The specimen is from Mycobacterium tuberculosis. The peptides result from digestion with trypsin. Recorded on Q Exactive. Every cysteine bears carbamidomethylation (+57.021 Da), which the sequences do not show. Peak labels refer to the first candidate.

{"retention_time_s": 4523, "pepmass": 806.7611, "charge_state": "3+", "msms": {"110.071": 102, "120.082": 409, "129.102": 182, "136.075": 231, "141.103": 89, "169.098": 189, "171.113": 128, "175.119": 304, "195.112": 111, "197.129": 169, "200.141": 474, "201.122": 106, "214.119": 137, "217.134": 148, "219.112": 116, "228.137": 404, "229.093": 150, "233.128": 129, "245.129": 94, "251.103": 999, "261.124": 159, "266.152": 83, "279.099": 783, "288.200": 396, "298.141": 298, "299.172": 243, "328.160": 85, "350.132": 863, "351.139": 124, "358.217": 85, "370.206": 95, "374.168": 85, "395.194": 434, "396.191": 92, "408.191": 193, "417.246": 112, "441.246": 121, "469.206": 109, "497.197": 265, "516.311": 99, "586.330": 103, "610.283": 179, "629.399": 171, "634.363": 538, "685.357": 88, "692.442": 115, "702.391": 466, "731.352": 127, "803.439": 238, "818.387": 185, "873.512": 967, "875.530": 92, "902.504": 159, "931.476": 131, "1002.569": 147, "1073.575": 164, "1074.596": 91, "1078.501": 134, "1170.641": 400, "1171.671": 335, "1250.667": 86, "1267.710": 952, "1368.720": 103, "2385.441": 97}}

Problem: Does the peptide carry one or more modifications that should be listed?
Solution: No, none to report.

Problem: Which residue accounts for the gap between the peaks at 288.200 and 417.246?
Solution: The peaks are 129.046 apart, matching glutamate (E) with residue mass 129.043.

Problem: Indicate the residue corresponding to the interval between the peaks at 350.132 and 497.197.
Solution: That is a gap of 147.065, so it matches phenylalanine (F) (residue mass 147.068).

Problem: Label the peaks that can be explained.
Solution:
175.119  y1 +R
288.200  y2 +L
417.246  y3 +E
516.311  y4 +V
629.399  y5 +L
873.512  y7 +PF
1002.569  y8 +E
1170.641  y10 +PA
1267.710  y11 +P
634.363  y11++
279.099  b2 +DY
350.132  b3 +A
497.197  b4 +F
610.283  b5 +I
1250.667  y11-NH3
251.103  a2
469.206  a4
141.103  internal PA-CO
169.098  internal PA
195.112  internal PP
214.119  internal VN
217.134  internal PF-CO
219.112  internal AF
229.093  internal NN
245.129  internal PF
266.152  internal PPA
298.141  internal PAE
328.160  internal VNN
374.168  internal EPF
395.194  internal PPAE
441.246  internal IVNN
120.082  imm F
136.075  imm Y

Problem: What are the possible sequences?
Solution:
* DYAFIVNNLTPPAEPFLVELR - 99%

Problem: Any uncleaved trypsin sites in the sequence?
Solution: No missed sites.